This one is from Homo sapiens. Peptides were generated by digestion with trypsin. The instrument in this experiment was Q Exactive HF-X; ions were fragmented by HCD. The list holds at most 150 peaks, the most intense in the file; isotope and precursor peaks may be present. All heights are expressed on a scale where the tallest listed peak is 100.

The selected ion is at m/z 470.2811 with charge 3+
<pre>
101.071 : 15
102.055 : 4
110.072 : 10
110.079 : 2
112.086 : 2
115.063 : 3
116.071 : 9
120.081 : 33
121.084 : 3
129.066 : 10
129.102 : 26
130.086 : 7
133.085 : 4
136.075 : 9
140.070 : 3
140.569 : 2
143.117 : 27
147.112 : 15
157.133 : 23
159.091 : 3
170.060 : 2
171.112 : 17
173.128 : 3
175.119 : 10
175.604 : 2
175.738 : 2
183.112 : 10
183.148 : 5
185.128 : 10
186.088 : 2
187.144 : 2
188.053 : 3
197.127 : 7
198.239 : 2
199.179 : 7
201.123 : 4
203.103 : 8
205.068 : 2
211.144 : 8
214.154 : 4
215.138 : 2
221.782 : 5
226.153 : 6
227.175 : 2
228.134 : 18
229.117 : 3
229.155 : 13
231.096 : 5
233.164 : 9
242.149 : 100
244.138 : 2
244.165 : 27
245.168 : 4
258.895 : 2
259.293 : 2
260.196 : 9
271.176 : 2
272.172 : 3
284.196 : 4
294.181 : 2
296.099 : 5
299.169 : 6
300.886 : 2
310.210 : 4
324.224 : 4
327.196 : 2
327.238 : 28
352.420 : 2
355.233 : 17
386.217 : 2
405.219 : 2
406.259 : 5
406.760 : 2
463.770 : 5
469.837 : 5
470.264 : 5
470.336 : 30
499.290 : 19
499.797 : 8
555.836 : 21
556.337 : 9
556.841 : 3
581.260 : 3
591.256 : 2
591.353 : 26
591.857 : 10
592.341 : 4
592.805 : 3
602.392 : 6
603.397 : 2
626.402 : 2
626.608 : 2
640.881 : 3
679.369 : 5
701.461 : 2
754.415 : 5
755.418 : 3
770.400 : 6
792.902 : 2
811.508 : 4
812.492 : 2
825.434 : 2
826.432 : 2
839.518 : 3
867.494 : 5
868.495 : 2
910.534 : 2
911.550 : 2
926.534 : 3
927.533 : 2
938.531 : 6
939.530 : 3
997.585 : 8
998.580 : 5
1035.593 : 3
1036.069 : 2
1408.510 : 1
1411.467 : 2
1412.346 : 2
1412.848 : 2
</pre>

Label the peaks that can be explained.
| m/z | ion |
|---|---|
| 147.112 | y(1)+ |
| 244.165 | y(2)+ |
| 811.508 | y(8)+ |
| 406.259 | y(8)++ |
| 926.534 | y(9)+ |
| 463.770 | y(9)++ |
| 997.585 | y(10)+ |
| 499.290 | y(10)++ |
| 555.836 | y(11)++ |
| 591.353 | y(12)++ |
| 640.881 | y(13)++ |
| 129.066 | b(2)+ |
| 228.134 | b(3)+ |
| 299.169 | b(4)+ |
| 938.531 | b(10)+ |
| 129.102 | y(1)-H2O+ |
| 130.086 | y(1)-NH3+ |
| 226.153 | y(2)-H2O+ |
| 101.071 | a(2)+ |
| 271.176 | a(4)+ |
| 242.149 | internal AVA |
| 284.196 | internal VAI |
| 355.233 | internal AVAI |
| 112.086 | immonium R-NH3 |
| 245.168 | y(2)+ iso1 |
| 406.760 | y(8)++ iso1 |
| 556.337 | y(11)++ iso1 |
| 556.841 | y(11)++ iso2 |
| 591.857 | y(12)++ iso1 |
| 927.533 | y(9)+ iso1 |
| 939.530 | b(10)+ iso1 |
| 998.580 | y(10)+ iso1 |

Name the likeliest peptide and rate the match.
* GAVAIADAIRGGLPK: confident